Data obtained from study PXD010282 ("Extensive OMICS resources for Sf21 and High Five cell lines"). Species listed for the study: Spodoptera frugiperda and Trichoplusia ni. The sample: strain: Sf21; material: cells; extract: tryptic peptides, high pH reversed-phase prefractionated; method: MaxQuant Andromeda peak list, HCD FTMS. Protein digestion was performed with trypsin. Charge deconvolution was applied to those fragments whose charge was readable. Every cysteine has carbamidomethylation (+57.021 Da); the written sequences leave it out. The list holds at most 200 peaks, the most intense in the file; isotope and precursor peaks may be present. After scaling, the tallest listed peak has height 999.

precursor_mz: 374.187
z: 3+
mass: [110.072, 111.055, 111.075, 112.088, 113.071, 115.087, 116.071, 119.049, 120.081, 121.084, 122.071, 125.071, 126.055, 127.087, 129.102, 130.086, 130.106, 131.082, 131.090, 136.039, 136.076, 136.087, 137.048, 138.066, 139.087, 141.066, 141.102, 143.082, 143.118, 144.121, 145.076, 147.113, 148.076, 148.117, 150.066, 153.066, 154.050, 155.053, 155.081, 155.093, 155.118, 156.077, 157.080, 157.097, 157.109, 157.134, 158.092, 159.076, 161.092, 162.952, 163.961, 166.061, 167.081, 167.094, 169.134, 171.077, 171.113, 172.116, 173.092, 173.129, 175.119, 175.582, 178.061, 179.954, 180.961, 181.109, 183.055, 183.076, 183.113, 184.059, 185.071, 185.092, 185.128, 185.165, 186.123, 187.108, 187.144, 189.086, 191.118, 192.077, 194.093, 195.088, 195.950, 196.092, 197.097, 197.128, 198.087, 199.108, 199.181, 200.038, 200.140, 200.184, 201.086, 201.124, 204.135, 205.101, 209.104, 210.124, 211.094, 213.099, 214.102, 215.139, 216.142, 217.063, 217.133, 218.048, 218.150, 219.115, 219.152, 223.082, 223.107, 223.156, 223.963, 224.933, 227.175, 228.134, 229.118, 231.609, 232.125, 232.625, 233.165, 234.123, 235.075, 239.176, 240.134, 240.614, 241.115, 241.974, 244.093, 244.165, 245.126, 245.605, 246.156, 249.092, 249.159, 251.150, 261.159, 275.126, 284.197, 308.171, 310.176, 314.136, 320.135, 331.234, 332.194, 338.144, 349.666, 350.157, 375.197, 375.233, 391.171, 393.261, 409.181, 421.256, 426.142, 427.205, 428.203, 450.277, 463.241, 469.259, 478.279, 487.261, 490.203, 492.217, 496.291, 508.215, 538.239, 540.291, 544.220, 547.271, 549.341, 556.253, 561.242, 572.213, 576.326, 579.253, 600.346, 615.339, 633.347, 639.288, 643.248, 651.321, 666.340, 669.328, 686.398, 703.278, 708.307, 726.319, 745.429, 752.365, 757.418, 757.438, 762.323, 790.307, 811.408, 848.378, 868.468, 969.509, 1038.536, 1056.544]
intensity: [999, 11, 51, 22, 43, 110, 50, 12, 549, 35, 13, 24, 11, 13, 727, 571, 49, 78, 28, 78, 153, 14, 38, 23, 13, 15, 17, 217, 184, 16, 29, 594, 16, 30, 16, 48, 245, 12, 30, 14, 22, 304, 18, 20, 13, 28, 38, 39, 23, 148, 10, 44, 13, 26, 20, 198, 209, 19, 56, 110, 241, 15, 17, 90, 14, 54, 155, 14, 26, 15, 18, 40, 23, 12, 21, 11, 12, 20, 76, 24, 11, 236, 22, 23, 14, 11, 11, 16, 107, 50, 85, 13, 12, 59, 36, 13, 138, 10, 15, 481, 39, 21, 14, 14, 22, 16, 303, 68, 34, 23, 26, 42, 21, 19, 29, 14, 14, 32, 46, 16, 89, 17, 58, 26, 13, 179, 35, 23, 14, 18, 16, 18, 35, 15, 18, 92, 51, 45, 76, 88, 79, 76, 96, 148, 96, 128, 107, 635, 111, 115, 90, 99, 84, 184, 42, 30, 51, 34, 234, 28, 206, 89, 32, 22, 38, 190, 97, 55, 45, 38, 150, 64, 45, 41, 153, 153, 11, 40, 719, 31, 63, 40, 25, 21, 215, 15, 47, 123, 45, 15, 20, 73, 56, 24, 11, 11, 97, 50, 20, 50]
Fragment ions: 110.072 [imm. H], 129.102 [y1-H2O+], 147.113 [y1+], 130.086 [y1-NH3+], 120.081 [imm. F], 218.150 [y2+], 686.398 [y6+], 171.077 [b2-CH4SO+], 508.215 [b5-CH4SO+], 579.253 [b6-CH4SO+], 549.341 [y5+], 331.234 [y3+], 338.144 [internal-EAH], 726.319 [b7-CH4SO+], 868.468 [y8-H2O+], 320.135 [internal-EAH-H2O], 200.140 [y2-H2O+], 409.181 [internal-EAHA], 757.438 [y7+], 643.248 [b6+], 201.124 [y2-NH3+], 235.075 [b2+], 111.075 [imm. H M+1], 130.106 [y1-H2O+ M+1], 544.220 [a5+], 572.213 [b5+], 121.084 [imm. F M+1], 219.152 [y2+ M+1], 148.117 [y1+ M+1], 131.090 [y1-NH3+ M+1], 469.259 [internal-HAFL], 217.063 [b2-H2O+]
Peptide matches: {"SM[+15.9949]EAHAFLAK": 0.99}
Elemental formula: C49H77N13O15S
Monoisotopic mass: 1119.5383 Da
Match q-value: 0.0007
Observed mass: 1119.539 Da
Order taken from the database: S1-M2